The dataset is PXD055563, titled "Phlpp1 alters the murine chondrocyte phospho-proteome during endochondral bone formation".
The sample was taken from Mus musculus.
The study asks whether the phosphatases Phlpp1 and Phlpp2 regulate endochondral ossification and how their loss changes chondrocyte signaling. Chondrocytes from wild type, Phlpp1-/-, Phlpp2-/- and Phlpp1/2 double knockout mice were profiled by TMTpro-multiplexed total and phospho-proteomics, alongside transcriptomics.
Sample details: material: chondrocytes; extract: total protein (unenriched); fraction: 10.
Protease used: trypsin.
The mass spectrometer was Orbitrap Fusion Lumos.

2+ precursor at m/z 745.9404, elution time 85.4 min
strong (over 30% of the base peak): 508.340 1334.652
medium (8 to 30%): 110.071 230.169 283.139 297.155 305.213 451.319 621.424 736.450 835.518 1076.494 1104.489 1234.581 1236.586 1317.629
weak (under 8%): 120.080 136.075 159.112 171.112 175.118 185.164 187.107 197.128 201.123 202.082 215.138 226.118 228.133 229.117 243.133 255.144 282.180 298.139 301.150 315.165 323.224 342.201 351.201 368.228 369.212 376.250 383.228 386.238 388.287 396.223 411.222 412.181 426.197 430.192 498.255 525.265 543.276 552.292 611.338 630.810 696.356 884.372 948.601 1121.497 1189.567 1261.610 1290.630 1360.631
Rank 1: LGGSVELVDIGK(+304.21) [almost certain, 99%]
PTMs: a TMTpro tag on K12; Elemental formula: C60[13C]7H116N14[15N]2O21; Bonds covered: 9 of 11; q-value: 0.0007; From protein: Cytosolic non-specific dipeptidase (Cndp2, Q9D1A2); Precursor neutral mass: 1489.866 Da; Order taken from the database: L1-G2, V5-E6
Fragment annotation: 171.112 [b2+], 202.082 [int GGS], 228.133 [b3+], 297.155 [b4-H2O+], 301.150 [int GGSV], 305.213 [cleaved tag], 315.165 [b4+], 342.201 [int VEL], 396.223 [b5-H2O+], 451.319 [y1+], 508.340 [y2+], 525.265 [b6-H2O+], 543.276 [b6+], 621.424 [y3+], 736.450 [y4+], 835.518 [y5+], 948.601 [y6+]